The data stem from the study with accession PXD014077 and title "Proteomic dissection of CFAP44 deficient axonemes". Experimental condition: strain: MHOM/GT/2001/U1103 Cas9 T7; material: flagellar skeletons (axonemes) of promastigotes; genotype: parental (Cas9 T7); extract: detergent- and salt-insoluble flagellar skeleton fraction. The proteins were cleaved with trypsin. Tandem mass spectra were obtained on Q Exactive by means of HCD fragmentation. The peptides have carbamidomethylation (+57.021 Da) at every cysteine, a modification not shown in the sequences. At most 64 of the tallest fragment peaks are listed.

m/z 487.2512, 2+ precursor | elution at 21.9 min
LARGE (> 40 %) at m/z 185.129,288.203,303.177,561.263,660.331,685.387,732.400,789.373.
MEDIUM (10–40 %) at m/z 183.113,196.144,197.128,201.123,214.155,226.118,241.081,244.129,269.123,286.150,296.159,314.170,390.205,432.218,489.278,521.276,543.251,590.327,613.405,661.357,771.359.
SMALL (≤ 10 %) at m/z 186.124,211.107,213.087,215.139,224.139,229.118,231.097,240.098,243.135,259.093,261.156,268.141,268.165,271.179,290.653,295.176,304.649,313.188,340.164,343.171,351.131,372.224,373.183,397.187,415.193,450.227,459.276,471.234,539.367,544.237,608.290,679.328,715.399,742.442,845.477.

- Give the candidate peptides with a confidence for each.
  {"ALEVEEQR": "99%"}

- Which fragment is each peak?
  185.129 (b2); 201.123 (int EV-28); 211.107 (int EV-18); 215.139 (int LE-28); 229.118 (int EV); 231.097 (int EE-28); 241.081 (int EE-18); 243.135 (int LE); 259.093 (int EE); 286.150 (y2-17); 296.159 (b3-18); 303.177 (y2); 314.170 (b3); 415.193 (y3-17); 432.218 (y3); 543.251 (y4-18); 544.237 (y4-17); 561.263 (y4); 660.331 (y5); 771.359 (y6-18); 789.373 (y6)

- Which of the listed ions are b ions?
  b2 and b3.